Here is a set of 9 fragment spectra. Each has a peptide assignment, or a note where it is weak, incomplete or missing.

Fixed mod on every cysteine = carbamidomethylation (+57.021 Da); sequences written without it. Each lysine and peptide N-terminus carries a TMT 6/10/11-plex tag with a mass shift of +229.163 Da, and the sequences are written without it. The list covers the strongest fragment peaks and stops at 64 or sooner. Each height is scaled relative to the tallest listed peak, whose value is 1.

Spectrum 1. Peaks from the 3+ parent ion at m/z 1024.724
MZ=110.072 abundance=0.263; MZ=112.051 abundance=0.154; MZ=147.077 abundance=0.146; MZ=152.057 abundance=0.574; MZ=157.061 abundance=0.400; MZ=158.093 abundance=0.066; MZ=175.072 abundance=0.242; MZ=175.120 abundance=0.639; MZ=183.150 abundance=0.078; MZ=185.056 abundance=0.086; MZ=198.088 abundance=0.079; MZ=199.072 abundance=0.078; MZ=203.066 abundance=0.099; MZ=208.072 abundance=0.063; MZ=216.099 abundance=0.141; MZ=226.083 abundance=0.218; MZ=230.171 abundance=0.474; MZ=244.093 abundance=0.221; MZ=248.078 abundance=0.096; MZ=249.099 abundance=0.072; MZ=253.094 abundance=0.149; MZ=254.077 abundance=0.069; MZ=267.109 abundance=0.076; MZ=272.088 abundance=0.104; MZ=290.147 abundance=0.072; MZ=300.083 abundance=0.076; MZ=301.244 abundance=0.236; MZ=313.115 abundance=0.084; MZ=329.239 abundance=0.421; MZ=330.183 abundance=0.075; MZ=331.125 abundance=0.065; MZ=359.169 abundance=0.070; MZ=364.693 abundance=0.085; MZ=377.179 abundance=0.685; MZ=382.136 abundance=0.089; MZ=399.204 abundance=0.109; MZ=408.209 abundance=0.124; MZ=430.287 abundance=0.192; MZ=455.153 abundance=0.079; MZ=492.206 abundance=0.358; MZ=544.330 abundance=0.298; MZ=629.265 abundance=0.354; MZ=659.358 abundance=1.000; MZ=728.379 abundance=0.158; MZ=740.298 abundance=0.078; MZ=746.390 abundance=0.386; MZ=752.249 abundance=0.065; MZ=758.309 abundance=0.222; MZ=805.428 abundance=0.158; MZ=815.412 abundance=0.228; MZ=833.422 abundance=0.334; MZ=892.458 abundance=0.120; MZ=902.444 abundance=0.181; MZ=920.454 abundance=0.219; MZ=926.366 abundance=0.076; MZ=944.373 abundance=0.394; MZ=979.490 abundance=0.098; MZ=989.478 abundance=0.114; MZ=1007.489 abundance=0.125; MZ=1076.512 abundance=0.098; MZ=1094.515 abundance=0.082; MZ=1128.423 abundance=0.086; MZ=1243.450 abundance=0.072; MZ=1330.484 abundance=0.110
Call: VTNDSSSSSSSSSSDSDS(ph)DGEEHDSDR
Confidence: fairly confident, 85%
Not ruled out: VTNDSSSSSSSSSSDS(ph)DSDGEEHDSDR [doubtful, 5%]
The peaks do not settle the modification site.
Modifications: phosphorylation on S18
Fragment annotation, assuming the first: [(110.072, "imm(H)"), (147.077, "internal SS-CO"), (157.061, "internal SS-H2O"), (158.093, "y1-NH3"), (175.072, "internal SS"), (175.120, "y1"), (185.056, "internal DS-H2O"), (198.088, "internal TN-H2O"), (203.066, "internal DS"), (216.099, "internal TN"), (230.171, "cleaved tag"), (249.099, "internal EH-H2O"), (253.094, "internal HD"), (267.109, "internal EH"), (290.147, "y2"), (301.244, "a1"), (313.115, "internal TND-H2O"), (329.239, "b1"), (331.125, "internal TND"), (359.169, "y3-H2O"), (377.179, "y3"), (382.136, "internal EHD"), (430.287, "b2"), (455.153, "internal HDSD"), (492.206, "y4"), (544.330, "b3"), (629.265, "y5"), (659.358, "b4"), (728.379, "b5-H2O"), (740.298, "y6-H2O"), (746.390, "b5"), (758.309, "y6"), (805.428, "a6"), (815.412, "b6-H2O"), (833.422, "b6"), (892.458, "a7"), (902.444, "b7-H2O"), (920.454, "b7"), (926.366, "y8-H2O"), (944.373, "y8"), (979.490, "a8"), (989.478, "b8-H2O"), (1007.489, "b8"), (1076.512, "b9-H2O"), (1094.515, "b9"), (1128.423, "y10-H3PO4"), (1243.450, "y11-H3PO4"), (1330.484, "y12-H3PO4")]

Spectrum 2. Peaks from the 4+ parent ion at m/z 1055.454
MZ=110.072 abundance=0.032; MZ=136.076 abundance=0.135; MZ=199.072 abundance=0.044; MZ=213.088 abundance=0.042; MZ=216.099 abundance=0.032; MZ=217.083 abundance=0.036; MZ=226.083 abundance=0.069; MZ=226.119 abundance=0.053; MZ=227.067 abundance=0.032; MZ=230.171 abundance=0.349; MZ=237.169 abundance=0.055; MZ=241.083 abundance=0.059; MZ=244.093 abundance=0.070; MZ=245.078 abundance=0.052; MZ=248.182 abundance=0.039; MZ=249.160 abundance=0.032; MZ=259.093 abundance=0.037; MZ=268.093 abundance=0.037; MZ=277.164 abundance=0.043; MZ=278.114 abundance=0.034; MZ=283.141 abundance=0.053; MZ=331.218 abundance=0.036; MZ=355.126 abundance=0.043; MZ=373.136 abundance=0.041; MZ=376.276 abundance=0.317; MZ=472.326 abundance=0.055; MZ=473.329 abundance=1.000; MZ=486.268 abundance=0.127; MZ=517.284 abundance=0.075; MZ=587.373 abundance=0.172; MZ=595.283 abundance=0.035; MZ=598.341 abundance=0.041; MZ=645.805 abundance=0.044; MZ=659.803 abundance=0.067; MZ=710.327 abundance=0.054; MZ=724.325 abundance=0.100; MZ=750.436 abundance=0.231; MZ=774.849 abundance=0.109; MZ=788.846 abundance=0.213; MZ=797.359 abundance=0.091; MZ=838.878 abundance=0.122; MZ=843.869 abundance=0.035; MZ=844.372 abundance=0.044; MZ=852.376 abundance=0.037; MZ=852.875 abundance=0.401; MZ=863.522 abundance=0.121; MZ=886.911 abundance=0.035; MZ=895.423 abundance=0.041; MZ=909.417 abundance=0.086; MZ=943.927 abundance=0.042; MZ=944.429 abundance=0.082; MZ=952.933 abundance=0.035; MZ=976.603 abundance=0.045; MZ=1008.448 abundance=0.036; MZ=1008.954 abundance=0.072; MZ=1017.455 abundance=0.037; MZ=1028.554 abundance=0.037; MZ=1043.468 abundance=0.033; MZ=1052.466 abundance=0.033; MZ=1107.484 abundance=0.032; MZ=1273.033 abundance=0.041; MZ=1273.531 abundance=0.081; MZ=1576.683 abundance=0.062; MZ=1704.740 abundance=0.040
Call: unassigned

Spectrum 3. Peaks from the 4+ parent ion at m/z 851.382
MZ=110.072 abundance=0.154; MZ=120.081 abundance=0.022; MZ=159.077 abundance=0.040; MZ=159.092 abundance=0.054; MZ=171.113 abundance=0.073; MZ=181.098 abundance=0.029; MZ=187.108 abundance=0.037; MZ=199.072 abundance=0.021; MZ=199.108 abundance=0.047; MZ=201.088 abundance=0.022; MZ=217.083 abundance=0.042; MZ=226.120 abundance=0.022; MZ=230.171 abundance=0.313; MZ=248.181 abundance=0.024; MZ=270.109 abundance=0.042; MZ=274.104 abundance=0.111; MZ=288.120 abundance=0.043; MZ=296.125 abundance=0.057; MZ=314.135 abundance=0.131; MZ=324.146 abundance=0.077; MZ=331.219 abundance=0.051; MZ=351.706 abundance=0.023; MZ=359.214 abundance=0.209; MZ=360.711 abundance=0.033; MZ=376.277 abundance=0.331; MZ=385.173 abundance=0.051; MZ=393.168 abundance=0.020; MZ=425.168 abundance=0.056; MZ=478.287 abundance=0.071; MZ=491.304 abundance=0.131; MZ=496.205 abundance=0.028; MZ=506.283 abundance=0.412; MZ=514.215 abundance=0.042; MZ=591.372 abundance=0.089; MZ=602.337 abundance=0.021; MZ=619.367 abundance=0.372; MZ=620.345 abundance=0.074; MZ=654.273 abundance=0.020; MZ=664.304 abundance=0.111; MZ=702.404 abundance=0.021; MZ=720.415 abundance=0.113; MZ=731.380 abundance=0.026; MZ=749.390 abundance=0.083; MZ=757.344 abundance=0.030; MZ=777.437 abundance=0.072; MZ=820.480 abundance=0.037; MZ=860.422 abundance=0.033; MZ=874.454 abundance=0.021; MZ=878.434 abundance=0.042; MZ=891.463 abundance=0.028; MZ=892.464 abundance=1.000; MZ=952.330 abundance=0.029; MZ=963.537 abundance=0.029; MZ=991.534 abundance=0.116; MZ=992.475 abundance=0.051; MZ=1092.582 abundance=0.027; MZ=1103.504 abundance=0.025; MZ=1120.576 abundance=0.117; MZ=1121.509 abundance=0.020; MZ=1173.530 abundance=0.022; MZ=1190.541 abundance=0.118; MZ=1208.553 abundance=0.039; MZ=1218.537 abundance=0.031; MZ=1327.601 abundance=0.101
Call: EFITGDVEPTDAESAWHS(ph)ENEEEDK
Confidence: fairly confident, 85%
Not ruled out: EFITGDVEPTDAES(ph)AWHSENEEEDK [doubtful, 5%]; EFITGDVEPT(ph)DAESAWHSENEEEDK [doubtful, 5%]
The peaks do not settle the modification site.
Modifications: phosphorylation on S18
Fragment annotation, assuming the first: [(110.072, "imm(H)"), (120.081, "imm(F)"), (159.077, "internal TG"), (159.092, "imm(W)"), (171.113, "internal PT-CO"), (181.098, "internal PT-H2O"), (199.072, "internal TD-H2O"), (199.108, "internal PT"), (201.088, "internal AE"), (217.083, "internal TD"), (230.171, "cleaved tag"), (270.109, "internal TDA-H2O"), (274.104, "internal TGD"), (288.120, "internal TDA"), (296.125, "internal PTD-H2O"), (314.135, "internal PTD"), (324.146, "internal WH"), (331.219, "a1"), (359.214, "b1"), (376.277, "y1"), (385.173, "internal PTDA"), (478.287, "a2"), (491.304, "y2"), (506.283, "b2"), (514.215, "internal PTDAE"), (591.372, "a3"), (602.337, "y3-H2O"), (619.367, "b3"), (620.345, "y3"), (664.304, "y9-H3PO4 2+"), (702.404, "b4-H2O"), (720.415, "b4"), (731.380, "y4-H2O"), (749.390, "y4"), (757.344, "y10-H3PO4 2+"), (777.437, "b5"), (860.422, "y5-H2O"), (874.454, "b6-H2O"), (878.434, "y5"), (892.464, "b6"), (963.537, "a7"), (991.534, "b7"), (992.475, "y6"), (1092.582, "a8"), (1103.504, "y7-H2O"), (1120.576, "b8"), (1121.509, "y7"), (1190.541, "y8-H3PO4")]

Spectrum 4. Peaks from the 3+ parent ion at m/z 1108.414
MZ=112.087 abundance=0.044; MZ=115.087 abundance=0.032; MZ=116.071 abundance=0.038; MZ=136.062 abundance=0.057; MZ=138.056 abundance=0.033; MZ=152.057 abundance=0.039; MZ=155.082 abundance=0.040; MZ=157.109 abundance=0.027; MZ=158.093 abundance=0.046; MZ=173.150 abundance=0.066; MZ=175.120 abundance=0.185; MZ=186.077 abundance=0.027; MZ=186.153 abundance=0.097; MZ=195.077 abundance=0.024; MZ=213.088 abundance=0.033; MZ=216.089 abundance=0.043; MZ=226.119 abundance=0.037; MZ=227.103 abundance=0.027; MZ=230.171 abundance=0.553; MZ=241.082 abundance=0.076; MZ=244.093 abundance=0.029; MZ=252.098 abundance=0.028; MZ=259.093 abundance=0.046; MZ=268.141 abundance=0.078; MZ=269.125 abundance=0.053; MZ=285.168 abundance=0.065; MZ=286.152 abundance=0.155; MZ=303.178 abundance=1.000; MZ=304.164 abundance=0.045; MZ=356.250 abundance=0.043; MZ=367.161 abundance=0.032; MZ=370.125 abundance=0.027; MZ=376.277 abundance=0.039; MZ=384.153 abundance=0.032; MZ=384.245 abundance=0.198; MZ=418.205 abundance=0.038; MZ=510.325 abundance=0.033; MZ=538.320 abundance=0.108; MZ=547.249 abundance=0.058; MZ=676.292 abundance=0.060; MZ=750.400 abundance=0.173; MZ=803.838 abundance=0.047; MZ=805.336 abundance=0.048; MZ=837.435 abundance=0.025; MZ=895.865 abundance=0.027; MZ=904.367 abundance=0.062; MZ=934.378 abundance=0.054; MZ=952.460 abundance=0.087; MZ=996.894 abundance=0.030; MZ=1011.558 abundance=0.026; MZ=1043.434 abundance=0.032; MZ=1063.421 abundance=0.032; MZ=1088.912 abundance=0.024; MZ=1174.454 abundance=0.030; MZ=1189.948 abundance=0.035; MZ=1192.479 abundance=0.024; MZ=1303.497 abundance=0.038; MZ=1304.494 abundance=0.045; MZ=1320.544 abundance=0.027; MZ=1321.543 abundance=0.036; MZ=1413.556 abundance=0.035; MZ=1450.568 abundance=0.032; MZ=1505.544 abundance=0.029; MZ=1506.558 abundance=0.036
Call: PGPGPDSDS(ph)DS(ph)DSDREEQEEEEEDQR
Confidence: fairly confident, 90%
Not ruled out: PGPGPDSDS(ph)DSDS(ph)DREEQEEEEEDQR [doubtful, 5%]
The peaks do not settle the modification site.
Modifications: phosphorylation on S9 and phosphorylation on S11
Fragment annotation, assuming the first: [(112.087, "imm(R-NH3)"), (155.082, "internal GP"), (157.109, "y1-H2O"), (158.093, "y1-NH3"), (175.120, "y1"), (213.088, "internal PD"), (230.171, "cleaved tag"), (241.082, "internal EE-H2O"), (244.093, "internal DQ"), (259.093, "internal EE"), (285.168, "y2-H2O"), (286.152, "y2-NH3"), (303.178, "y2"), (356.250, "a2"), (367.161, "internal PGPD"), (384.245, "b2"), (418.205, "y3"), (510.325, "a4"), (538.320, "b4"), (547.249, "y4"), (676.292, "y5"), (750.400, "b6"), (805.336, "y6"), (837.435, "b7"), (904.367, "y14 2+"), (934.378, "y7"), (952.460, "b8"), (1063.421, "y8"), (1174.454, "y9-NH3"), (1303.497, "b11-H3PO4"), (1304.494, "b11-H3PO4 M+1")]

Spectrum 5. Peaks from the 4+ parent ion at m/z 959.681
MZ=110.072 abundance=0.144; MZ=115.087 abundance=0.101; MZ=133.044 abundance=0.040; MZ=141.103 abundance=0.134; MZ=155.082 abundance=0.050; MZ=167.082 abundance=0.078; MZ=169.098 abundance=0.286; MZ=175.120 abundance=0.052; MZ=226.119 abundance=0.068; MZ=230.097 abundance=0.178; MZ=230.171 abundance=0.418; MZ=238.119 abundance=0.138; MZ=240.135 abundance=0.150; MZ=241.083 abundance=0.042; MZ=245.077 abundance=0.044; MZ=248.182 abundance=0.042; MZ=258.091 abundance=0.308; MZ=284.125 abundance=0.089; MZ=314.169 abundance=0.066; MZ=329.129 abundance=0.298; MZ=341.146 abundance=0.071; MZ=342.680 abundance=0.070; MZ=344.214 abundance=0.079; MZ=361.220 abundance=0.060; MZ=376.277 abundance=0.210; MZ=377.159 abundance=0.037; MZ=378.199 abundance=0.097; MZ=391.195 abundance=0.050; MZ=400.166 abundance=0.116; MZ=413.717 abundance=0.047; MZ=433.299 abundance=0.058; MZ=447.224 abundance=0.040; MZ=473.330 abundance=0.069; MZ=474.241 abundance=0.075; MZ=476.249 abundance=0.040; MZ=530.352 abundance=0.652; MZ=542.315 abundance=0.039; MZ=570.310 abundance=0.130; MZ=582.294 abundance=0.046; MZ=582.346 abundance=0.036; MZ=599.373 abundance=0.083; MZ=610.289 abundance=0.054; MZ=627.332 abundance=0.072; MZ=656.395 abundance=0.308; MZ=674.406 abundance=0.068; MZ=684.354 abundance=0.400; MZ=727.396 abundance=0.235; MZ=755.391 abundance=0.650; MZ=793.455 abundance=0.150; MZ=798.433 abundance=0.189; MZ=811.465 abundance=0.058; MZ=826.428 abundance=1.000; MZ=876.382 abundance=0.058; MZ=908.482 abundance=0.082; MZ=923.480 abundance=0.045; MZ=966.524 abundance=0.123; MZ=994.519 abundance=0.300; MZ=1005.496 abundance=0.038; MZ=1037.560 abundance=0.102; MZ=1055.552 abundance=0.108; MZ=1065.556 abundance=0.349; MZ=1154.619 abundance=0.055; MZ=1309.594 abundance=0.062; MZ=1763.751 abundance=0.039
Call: GGPEGGAAPAAPCAAGSGPADTEM(ox)EEVFDHGS(ph)PGK
Confidence: confident, 98%
Modifications: oxidation on M24 and phosphorylation on S32
Fragment annotation: [(110.072, "imm(H)"), (133.044, "imm(C(cam))"), (141.103, "internal AP-CO"), (155.082, "internal GP"), (169.098, "internal AP"), (226.119, "internal GPA"), (230.097, "internal PC-CO"), (230.171, "cleaved tag"), (240.135, "internal AAP"), (258.091, "internal PC"), (284.125, "internal GPE"), (329.129, "internal APC"), (341.146, "internal GPEG"), (344.214, "b2"), (376.277, "y1"), (400.166, "internal FDH"), (433.299, "y2"), (530.352, "y3"), (542.315, "a4"), (570.310, "b4"), (599.373, "y4-H3PO4"), (627.332, "b5"), (656.395, "y5-H3PO4"), (684.354, "b6"), (727.396, "a7"), (755.391, "b7"), (793.455, "y6-H3PO4"), (798.433, "a8"), (826.428, "b8"), (908.482, "y7-H3PO4"), (923.480, "b9"), (966.524, "a10"), (994.519, "b10"), (1037.560, "a11"), (1055.552, "y8-H3PO4"), (1065.556, "b11"), (1154.619, "y9-H3PO4")]

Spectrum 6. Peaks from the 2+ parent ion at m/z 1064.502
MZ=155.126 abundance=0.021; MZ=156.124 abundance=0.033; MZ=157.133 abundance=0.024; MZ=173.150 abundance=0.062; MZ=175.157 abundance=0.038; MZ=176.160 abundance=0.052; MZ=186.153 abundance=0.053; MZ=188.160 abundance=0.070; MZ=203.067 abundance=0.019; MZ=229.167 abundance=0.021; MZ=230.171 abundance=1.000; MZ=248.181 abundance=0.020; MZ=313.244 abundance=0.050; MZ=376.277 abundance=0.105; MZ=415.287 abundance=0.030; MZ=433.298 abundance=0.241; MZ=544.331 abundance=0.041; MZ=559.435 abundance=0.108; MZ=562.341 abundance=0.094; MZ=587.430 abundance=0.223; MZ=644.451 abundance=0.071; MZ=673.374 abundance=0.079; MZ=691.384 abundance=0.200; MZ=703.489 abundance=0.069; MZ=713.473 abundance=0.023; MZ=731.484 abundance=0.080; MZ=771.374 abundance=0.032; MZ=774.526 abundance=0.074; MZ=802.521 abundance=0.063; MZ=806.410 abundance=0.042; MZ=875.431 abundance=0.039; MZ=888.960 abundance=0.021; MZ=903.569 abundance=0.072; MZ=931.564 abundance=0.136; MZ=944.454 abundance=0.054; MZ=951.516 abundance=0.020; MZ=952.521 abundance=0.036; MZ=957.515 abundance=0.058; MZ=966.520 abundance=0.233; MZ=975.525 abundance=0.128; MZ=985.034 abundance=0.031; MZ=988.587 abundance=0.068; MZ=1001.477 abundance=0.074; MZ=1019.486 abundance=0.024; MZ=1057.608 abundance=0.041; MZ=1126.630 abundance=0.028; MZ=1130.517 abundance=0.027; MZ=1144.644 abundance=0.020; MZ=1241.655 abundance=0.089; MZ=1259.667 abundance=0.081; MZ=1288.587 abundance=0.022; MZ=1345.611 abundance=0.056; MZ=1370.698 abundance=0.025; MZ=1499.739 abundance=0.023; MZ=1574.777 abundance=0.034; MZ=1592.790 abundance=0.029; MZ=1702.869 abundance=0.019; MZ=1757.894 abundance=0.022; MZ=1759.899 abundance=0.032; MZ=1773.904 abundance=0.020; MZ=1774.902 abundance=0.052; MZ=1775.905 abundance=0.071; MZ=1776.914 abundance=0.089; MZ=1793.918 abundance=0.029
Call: KGSAEGS(ph)S(ph)DEEGK
Confidence: confident, 99%
Modifications: phosphorylation on S7 and phosphorylation on S8
Fragment annotation: [(230.171, "cleaved tag"), (376.277, "y1"), (415.287, "y2-H2O"), (433.298, "y2"), (544.331, "y3-H2O"), (559.435, "a1"), (562.341, "y3"), (587.430, "b1"), (644.451, "b2"), (673.374, "y4-H2O"), (691.384, "y4"), (703.489, "a3"), (713.473, "b3-H2O"), (731.484, "b3"), (774.526, "a4"), (802.521, "b4"), (806.410, "y5"), (875.431, "y6-H3PO4"), (903.569, "a5"), (931.564, "b5"), (988.587, "b6"), (1057.608, "b7-H3PO4")]

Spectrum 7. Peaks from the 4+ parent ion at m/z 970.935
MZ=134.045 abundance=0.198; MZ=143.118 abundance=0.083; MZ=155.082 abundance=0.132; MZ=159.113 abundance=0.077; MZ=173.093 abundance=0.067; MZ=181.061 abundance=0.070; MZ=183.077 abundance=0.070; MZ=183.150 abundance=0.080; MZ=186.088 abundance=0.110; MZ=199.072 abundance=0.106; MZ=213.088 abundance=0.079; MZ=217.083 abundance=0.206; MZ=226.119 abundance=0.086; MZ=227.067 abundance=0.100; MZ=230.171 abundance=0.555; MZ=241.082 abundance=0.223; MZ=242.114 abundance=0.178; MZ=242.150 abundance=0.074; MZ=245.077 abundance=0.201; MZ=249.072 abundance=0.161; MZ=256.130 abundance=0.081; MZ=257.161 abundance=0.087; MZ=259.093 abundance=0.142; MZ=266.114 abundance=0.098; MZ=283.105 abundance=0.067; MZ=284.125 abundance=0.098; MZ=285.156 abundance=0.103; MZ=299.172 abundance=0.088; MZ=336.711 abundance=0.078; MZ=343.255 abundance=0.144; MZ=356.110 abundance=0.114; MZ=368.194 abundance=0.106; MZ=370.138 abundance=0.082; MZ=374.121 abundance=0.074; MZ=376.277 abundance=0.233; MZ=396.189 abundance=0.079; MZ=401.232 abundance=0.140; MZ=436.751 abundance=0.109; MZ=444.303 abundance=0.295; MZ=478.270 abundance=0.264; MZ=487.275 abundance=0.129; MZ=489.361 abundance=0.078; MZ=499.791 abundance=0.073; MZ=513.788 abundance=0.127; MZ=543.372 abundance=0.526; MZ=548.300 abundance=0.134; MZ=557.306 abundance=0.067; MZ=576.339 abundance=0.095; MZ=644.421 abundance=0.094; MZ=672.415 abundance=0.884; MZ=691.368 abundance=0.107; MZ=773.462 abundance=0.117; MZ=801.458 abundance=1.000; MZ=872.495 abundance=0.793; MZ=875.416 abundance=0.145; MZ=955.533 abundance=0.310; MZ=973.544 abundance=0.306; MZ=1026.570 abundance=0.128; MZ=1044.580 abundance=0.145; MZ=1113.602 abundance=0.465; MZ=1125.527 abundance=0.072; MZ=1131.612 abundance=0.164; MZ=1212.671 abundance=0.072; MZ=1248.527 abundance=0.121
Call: unidentified

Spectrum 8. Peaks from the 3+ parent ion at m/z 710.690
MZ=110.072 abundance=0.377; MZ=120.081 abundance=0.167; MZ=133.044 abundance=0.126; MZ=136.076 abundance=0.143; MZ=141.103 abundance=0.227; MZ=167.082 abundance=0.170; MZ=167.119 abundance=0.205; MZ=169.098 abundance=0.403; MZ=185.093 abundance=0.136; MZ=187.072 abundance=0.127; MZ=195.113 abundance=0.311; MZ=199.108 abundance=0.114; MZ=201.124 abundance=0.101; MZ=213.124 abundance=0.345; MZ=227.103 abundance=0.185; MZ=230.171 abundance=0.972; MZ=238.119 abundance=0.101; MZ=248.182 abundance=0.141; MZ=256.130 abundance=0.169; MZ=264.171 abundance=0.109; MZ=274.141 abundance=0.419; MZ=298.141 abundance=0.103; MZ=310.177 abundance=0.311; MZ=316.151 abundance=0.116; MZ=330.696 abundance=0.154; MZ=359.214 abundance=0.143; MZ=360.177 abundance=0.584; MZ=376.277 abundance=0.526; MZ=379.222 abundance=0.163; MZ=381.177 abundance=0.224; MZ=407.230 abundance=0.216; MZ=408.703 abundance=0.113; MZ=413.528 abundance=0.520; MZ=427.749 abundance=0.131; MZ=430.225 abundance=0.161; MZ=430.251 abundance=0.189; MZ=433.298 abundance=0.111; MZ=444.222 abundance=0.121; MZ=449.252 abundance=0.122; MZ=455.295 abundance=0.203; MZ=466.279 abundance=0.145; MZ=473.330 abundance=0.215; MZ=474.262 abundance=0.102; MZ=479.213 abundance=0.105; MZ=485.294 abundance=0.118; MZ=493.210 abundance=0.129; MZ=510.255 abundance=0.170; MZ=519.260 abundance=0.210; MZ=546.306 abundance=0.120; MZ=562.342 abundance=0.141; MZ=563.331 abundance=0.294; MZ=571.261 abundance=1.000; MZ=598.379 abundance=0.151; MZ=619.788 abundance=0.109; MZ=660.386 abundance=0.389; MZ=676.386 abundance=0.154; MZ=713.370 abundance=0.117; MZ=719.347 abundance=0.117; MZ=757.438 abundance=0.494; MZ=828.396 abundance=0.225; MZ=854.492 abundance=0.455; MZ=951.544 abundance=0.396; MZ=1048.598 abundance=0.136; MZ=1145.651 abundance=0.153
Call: RS(ph)PS(ph)PAPPPPPPPPPPR
Confidence: confident, 99%
Modifications: phosphorylation on S2 and phosphorylation on S4
Fragment annotation: [(230.171, "cleaved tag"), (330.696, "y6 2+"), (360.177, "b4-H3PO4 2+"), (379.222, "y7 2+"), (408.703, "b5-H3PO4 2+"), (427.749, "y8 2+"), (444.222, "b6-H3PO4 2+"), (449.252, "y4-NH3"), (455.295, "b2-H3PO4"), (466.279, "y4"), (493.210, "b6 2+"), (546.306, "y5-NH3"), (563.331, "y5"), (660.386, "y6"), (719.347, "b4-H3PO4"), (757.438, "y7"), (854.492, "y8"), (951.544, "y9"), (1048.598, "y10"), (1145.651, "y11")]

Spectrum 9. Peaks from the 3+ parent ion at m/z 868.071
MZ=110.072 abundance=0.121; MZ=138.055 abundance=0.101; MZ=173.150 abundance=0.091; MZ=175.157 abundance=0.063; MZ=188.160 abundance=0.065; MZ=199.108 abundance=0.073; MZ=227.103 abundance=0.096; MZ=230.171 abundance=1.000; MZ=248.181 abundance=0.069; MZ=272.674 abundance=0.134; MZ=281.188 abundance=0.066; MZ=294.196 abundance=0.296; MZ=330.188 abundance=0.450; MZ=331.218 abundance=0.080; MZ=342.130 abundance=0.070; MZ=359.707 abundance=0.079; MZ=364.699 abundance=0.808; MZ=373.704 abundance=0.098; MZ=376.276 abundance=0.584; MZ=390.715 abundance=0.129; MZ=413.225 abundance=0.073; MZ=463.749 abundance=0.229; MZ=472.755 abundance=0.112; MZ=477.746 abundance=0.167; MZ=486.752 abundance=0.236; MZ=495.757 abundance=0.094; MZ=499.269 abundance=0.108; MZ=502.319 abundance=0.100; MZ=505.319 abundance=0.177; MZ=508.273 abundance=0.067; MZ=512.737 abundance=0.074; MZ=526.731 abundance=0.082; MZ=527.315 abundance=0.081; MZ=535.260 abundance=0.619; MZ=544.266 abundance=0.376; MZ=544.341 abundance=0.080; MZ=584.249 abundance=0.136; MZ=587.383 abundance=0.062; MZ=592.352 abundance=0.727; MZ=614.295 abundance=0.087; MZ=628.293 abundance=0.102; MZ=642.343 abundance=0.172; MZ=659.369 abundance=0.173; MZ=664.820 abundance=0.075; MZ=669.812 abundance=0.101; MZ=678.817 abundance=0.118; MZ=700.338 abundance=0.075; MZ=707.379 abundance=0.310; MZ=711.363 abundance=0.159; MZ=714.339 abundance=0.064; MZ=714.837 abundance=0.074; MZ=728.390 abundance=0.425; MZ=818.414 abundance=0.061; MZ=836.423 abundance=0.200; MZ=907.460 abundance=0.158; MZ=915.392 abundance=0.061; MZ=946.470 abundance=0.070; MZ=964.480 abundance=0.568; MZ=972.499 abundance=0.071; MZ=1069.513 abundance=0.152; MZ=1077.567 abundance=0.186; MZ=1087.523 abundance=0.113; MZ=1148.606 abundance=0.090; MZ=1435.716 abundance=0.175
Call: TGRDS(ph)PEN(deam)GETAIGAEDSEK
Confidence: confident, 99%
Modifications: phosphorylation on S5 and deamidation on N8
Fragment annotation: [(199.108, "internal PE-CO"), (227.103, "internal PE"), (230.171, "cleaved tag"), (272.674, "b3 2+"), (330.188, "b4 2+"), (331.218, "b1"), (342.130, "internal PEN(deam)"), (364.699, "b5-H3PO4 2+"), (376.276, "y1"), (413.225, "b6-H3PO4 2+"), (477.746, "b7-H3PO4 2+"), (505.319, "y2"), (526.731, "b7 2+"), (527.315, "b3-NH3"), (535.260, "b8-H3PO4 2+"), (544.341, "b3"), (584.249, "b8 2+"), (592.352, "y3"), (628.293, "b10-H3PO4 2+"), (642.343, "b4-NH3"), (659.369, "b4"), (678.817, "b11-H3PO4 2+"), (707.379, "y4"), (714.339, "b12-H3PO4 2+"), (714.837, "b12-H3PO4 2+ M+1"), (728.390, "b5-H3PO4"), (818.414, "y5-H2O"), (836.423, "y5"), (907.460, "y6"), (946.470, "y7-H2O"), (964.480, "y7"), (1069.513, "b8-H3PO4"), (1077.567, "y8"), (1148.606, "y9"), (1435.716, "y12")]

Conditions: Organism(s): Mus musculus. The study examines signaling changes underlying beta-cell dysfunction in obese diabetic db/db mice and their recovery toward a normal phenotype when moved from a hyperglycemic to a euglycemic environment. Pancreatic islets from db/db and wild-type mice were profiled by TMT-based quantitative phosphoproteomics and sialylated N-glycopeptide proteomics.